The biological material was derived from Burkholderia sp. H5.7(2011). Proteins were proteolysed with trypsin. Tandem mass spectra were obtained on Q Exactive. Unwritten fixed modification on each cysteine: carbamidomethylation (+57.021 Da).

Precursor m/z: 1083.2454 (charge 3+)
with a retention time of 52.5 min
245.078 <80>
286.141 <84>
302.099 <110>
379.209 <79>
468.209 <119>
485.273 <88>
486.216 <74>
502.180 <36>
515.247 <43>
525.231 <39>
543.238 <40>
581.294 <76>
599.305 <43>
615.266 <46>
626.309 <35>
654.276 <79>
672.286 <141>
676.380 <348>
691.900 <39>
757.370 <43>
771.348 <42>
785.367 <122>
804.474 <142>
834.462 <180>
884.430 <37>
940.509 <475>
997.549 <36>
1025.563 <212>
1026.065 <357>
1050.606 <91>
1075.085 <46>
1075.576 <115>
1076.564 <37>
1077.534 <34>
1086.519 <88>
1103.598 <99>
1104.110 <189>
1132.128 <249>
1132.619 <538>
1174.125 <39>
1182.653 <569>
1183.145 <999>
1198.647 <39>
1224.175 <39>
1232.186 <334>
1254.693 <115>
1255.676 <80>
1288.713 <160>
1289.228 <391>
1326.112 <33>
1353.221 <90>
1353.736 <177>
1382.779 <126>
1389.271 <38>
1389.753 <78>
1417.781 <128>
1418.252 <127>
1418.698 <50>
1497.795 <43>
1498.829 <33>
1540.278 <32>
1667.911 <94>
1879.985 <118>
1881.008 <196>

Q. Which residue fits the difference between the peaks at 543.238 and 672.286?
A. The gap is 129.048, which matches glutamate (E), residue mass 129.043.

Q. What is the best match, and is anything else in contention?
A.
- GIDEGAELVTGGVGLPDGVEKGFFVKPTVFGR	0.98

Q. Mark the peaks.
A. y23++ isotope at 1183.145; y23++ at 1182.653; y17++ at 940.509; y19++ isotope at 1026.065; y6+ at 676.380; y24++ at 1232.186; y22++ at 1132.128; y19++ at 1025.563; y15++ at 834.462; y25++ at 1288.713; y7+ at 804.474; b7+ at 672.286; y12+ at 1382.779; b8+ at 785.367; y17+ at 1879.985; y11+ at 1254.693; internal DEG at 302.099; y21++ at 1103.598; y15+ at 1667.911; y9+ at 1050.606; y26++ at 1353.221; b3+ at 286.141; internal DE at 245.078; y3+ at 379.209; b7-H2O+ at 654.276; y20++ at 1075.085; a8+ at 757.370; a6+ at 515.247; b6+ at 543.238; y23-NH3++ at 1174.125; y12++ at 691.900; b6-H2O+ at 525.231; b9+ at 884.430; internal PDGVEK at 626.309